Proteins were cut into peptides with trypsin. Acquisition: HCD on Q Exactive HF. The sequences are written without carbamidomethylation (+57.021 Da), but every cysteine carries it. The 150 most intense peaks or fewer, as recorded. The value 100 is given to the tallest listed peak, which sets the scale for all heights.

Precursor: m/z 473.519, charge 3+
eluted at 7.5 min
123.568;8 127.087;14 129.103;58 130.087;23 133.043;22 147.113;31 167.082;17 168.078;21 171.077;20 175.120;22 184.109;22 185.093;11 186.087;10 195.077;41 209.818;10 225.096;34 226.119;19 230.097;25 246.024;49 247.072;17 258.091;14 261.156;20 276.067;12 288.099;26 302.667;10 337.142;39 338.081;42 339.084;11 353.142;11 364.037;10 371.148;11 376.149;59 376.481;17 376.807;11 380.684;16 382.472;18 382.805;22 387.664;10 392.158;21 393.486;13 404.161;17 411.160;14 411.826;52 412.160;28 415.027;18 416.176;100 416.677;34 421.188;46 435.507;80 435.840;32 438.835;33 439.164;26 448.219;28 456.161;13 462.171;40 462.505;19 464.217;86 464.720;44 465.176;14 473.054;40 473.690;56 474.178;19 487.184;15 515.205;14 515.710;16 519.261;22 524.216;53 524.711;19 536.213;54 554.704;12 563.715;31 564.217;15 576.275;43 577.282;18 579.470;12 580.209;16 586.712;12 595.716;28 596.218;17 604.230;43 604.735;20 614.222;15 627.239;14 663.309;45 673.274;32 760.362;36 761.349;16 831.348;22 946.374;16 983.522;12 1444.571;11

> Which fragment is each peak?
y1-H2O = 129.103 | y1-NH3 = 130.087 | Imm-C(cam) = 133.043 | y1 = 147.113 | a2 = 184.109 | b2-NH3 = 195.077 | y2 = 261.156 | y5++ = 337.142 | y6++ = 387.664 | y3-NH3 = 404.161 | y7++ = 416.176 | y7++ M+1 = 416.677 | y3 = 421.188 | y11+++ = 435.507 | y11+++ M+1 = 435.840 | b4-NH3 = 456.161 | y8-NH3++ = 465.176 | y9-H2O++ = 515.205 | y9-H2O++ M+1 = 515.710 | y9++ = 524.216 | y4 = 536.213 | y10-NH3++ = 595.716 | y10-NH3++ M+1 = 596.218 | y10++ = 604.230 | y10++ M+1 = 604.735 | y5 = 673.274 | y7 = 831.348 | y8 = 946.374

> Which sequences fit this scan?
1. NPCTDGTHDCNK [0.99]